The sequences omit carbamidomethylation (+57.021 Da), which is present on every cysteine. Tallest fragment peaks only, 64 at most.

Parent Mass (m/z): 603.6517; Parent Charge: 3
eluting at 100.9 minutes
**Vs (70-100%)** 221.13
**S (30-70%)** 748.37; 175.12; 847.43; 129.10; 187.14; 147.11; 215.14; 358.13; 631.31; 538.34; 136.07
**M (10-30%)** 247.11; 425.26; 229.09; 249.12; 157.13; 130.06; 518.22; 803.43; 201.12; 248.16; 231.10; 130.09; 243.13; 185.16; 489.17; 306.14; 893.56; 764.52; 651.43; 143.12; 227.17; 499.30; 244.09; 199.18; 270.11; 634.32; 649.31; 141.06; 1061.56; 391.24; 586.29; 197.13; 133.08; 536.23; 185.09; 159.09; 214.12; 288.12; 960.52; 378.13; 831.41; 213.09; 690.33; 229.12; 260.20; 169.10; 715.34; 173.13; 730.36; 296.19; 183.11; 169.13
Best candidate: TFGTEIVTLVNNEMIK
Confidence: 99%
Competing matches: n/a
Modifications: none | Chemical formula: C80H133N19O26S | Mass error: -3.2 ppm | Share of listed intensity explained: 44% | Cleavages seen: 12 of 15 | Source protein: Probable inorganic carbon transporter subunit DabA (dabA, A0A0K2GK39) | Residues: 186-201 | Protein's organism: Nitrospira moscoviensis | Neutral mass: 1807.933 Da | Order taken from the database: T1-F2, T4-E5, N12-E13
Peak identities:
147.11  y1
260.20  y2
391.24  y3
634.32  y5
748.37  y6
847.43  y7
960.52  y8
1061.56  y9
249.12  b2
306.14  b3
536.23  b5
649.31  b6
129.10  y1-H2O
130.09  y1-NH3
518.22  b5-H2O
631.31  b6-H2O
730.36  b7-H2O
831.41  b8-H2O
221.13  a2
270.11  internal GTE-H2O
288.12  internal GTE
358.13  internal NNE
489.17  internal NNEM

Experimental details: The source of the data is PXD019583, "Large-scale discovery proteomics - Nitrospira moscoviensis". The material is from Nitrospira moscoviensis. Experimental condition: run type: fraction series; strain: M-1; genome: NZ_CP011801.1; material: cells; medium: NOB mineral salts medium with nitrite; setting: membrane bioreactor, steady state; extract: soluble protein fraction, high pH reversed-phase fractionated; fraction: high pH fraction 6. Cleaved with trypsin. Instrument for these spectra: Q Exactive.